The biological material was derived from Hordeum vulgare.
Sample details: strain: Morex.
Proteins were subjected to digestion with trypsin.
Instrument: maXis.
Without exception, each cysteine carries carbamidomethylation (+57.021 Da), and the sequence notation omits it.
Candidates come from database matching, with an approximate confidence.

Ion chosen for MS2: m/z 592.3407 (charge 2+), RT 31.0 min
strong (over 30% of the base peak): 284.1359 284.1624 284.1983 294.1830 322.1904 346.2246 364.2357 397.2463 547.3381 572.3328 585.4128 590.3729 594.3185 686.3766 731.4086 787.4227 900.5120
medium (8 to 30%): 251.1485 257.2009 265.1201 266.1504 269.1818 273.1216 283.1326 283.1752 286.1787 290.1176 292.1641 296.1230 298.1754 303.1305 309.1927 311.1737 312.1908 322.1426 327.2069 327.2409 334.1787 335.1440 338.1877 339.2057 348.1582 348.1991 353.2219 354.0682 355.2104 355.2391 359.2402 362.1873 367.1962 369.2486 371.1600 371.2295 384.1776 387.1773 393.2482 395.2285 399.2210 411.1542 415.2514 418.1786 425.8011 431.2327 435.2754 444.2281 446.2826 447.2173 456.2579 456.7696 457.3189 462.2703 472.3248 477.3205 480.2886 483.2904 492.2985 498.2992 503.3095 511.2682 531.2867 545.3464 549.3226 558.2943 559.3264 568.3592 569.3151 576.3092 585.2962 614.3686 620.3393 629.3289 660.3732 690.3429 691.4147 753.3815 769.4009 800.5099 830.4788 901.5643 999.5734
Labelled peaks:
ion	m/z
b(3)-H2O	266.15
b(3)	284.16
y(2)	322.19
b(4)	397.25
y(3)	435.28
b(5)-H2O	480.29
b(5)	498.30
y(4)	572.33
b(6)-H2O	594.32
y(5)	686.38
y(6)	787.42
y(7)	900.51
y(8)	999.57
Candidate: SPVITNHLFR (0.90)
Chemical formula: C54H86N16O14; Error: +13.4 ppm; Intensity explained: 25%; Backbone bonds with an ion: 7 of 9; Residues the ladder does not order: S1-P2, F9-R10